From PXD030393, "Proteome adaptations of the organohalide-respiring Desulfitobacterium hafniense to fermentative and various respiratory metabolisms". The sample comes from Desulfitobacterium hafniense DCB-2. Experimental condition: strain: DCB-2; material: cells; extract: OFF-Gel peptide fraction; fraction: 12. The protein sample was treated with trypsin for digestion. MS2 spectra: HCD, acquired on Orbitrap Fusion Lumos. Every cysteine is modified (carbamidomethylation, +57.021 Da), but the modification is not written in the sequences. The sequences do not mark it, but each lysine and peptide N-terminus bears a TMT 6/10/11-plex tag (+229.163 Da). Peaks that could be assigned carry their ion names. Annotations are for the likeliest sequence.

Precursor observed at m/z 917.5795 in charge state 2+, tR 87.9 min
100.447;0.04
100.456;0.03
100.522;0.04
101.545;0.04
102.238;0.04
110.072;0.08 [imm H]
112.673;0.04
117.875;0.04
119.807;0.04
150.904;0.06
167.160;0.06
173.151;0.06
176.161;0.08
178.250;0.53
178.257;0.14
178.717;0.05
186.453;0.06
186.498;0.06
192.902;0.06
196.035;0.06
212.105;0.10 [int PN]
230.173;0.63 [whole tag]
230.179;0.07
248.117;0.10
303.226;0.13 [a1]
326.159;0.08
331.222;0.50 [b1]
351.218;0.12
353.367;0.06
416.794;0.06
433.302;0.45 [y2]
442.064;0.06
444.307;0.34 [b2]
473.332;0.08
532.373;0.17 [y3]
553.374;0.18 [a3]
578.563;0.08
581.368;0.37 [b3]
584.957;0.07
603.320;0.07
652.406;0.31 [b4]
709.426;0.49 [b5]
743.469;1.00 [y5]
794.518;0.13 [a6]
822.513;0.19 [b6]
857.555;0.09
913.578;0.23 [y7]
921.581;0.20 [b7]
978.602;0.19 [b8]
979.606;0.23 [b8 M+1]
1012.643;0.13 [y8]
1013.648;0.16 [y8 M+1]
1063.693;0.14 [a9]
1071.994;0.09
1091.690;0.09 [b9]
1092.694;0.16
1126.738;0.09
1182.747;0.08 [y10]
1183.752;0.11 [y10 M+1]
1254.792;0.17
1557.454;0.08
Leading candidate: TLHAGIVGLPNVGK
Estimated probability: 0.99
Alternatives: nothing close
Modifications: only the fixed ones; Formula: C78[13C]8H146N20[15N]2O21; Error: +11.0 ppm; Share of listed intensity explained: 69%; Backbone bonds with an ion: 11 of 13; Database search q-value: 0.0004; From protein: Ribosome-binding ATPase YchF (ychF, B8G0J5); Residues: 2-15; Taxon: Desulfitobacterium hafniense